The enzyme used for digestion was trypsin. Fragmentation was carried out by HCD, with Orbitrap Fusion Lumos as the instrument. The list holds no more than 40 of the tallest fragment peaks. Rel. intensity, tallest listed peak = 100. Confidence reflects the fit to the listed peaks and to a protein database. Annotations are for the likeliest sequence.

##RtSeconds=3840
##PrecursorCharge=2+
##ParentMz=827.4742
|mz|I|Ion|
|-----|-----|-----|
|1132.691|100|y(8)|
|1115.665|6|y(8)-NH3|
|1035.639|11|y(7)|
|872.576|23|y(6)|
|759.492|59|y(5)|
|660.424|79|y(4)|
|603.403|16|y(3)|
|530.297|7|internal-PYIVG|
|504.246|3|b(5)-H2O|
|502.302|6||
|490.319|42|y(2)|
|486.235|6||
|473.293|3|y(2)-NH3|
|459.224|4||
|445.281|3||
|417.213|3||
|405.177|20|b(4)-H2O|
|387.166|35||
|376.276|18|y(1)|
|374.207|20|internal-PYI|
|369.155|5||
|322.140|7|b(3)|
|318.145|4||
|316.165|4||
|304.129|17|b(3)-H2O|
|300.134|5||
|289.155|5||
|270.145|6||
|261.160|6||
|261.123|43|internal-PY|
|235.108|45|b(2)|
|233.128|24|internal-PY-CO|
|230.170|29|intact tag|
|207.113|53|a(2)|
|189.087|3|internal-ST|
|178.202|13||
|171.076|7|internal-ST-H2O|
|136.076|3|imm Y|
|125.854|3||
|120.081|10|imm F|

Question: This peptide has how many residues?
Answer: Residue count: 13.

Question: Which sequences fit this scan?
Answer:
* SFSTVPYIVGINK[TMT6plex] - 99%

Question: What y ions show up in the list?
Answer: y1, y2, y3, y4, y5, y6, y7 and y8.